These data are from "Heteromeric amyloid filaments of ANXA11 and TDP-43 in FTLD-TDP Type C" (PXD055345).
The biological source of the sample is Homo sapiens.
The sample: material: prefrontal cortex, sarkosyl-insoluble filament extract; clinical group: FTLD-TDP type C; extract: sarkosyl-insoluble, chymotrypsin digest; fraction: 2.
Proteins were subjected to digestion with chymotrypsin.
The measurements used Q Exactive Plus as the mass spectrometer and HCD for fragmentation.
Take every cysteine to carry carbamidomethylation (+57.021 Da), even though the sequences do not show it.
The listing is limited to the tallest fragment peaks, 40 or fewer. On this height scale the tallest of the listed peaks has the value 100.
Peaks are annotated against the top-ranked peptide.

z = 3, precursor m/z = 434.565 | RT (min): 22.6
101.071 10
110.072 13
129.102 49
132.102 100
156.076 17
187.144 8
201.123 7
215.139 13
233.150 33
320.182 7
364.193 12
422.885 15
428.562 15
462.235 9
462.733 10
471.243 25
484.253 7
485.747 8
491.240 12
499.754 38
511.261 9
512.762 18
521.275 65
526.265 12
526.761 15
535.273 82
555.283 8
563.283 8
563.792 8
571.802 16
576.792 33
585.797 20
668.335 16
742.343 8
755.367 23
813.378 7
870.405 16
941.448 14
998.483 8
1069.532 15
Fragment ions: 132.102 (y1 +L), 233.150 (y2 +T), 364.193 (b6^2+), 471.243 (b8^2+ +VD), 499.754 (b9^2+ +G), 1069.532 (b10 +A), 535.273 (b10^2+), 585.797 (b11^2+ +T), 215.139 (y2-H2O), 462.235 (b8-H2O^2+), 462.733 (b8-NH3^2+), 491.240 (b9-NH3^2+), 526.265 (b10-H2O^2+), 526.761 (b10-NH3^2+), 576.792 (b11-H2O^2+), 428.562 (prec-H2O^3+), 101.071 (Q immonium)
Candidate: KAQQRDVDGATL
Conf.: good, 90%
PTMs: none
Molecular formula: C53H92N18O20
Theoretical neutral mass: 1300.6735 Da
Cleavages seen: 5 of 11
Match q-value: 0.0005
Protein: Alpha-internexin (INA, Q16352)
Protein's organism: Homo sapiens
Observed mass: 1300.673 Da